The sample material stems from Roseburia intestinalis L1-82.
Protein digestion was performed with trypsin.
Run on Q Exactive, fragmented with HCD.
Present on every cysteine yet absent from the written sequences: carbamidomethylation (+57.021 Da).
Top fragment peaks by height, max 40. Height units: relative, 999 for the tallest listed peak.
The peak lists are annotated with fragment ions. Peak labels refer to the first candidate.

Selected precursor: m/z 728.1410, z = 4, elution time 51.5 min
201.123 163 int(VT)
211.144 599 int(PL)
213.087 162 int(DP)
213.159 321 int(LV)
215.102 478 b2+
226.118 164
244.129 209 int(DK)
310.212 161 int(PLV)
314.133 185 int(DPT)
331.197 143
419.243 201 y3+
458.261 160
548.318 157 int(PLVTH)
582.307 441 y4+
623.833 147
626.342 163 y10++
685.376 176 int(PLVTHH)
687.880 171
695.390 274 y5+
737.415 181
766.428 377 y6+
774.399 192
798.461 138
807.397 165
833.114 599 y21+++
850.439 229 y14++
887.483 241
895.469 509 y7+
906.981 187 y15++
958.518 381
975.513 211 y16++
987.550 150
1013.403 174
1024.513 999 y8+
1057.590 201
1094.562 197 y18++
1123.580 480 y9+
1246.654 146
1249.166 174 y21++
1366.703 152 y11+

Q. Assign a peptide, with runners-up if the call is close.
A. VDPTPLVTHHLYGLDKVEEALYLMR, probability 99%